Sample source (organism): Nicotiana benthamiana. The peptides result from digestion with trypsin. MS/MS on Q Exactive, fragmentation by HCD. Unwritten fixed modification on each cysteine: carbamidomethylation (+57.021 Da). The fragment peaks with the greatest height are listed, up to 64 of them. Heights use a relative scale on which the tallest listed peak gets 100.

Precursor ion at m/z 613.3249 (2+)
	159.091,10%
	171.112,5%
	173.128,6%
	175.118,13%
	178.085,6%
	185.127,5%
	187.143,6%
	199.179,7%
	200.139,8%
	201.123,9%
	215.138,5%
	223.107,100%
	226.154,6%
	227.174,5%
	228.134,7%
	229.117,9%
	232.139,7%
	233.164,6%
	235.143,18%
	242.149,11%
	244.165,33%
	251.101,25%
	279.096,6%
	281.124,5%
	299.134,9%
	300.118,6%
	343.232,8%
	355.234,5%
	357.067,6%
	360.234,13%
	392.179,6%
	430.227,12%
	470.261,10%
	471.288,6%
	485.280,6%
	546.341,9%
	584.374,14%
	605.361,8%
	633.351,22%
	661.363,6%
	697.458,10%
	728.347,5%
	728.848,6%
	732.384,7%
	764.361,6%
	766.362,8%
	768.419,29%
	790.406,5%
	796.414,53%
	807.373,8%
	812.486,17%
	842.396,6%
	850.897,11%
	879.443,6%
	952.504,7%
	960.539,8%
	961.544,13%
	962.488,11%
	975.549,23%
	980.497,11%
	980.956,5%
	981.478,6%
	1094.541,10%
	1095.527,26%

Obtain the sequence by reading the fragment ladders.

Given a precursor m/z of 613.3249 and a charge of 2+, the neutral mass equals 1224.635 Da.

y ladder, read from the C-terminal end, beginning with water plus a proton (19.018):
y2 244.165: +225.147 = a gap that could be K + P
y3 343.232: +99.067 = V
y4 471.288: +128.056 = Q
y5 584.374: +113.086 = L/I
y6 697.458: +113.084 = L/I
y7 812.486: +115.028 = D
y8 975.549: +163.063 = Y
Difference between MH+ and the last y ion: 250.09 = a gap that could be S + Y

From these steps alone: (250.09 Da)YDLLQV(225.147 Da). Read L as L or I.

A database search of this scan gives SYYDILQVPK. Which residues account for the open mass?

250.09: SY, 250.095 by calculation
225.147: PK, 225.148 by calculation
Whole peptide: calculated 1224.639 Da, measured 1224.635.

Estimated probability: 0.99
Peak annotations:
244.165,y2
343.232,y3
471.288,y4
584.374,y5
697.458,y6
812.486,y7
975.549,y8
251.101,b2
226.154,y2-H2O
223.107,a2
355.234,int ILQ
392.179,int YDI
470.261,int DILQ